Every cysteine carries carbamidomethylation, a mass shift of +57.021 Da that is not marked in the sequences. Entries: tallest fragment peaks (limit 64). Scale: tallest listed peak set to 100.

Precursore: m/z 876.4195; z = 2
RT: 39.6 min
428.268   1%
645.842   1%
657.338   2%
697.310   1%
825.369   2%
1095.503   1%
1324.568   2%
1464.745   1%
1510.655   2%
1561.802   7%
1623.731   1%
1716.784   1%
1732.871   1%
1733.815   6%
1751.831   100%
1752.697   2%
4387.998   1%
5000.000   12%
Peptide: KLWNDNGVQTCFNR, 90%
Monoisotopic mass: 1750.8209 Da
Intensity explained: 77%
Backbone bonds with an ion: 6 of 13
Peak labels:
428.268 b3
657.338 b5
697.310 y5
825.369 y6
1095.503 y9
1324.568 y11
1510.655 y12
1623.731 y13
1751.831 prec

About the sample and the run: Species of origin: Adineta vaga. Sample details: material: whole animal soluble protein extract. Enzyme used for proteolysis: trypsin. Acquired on timsTOF Pro.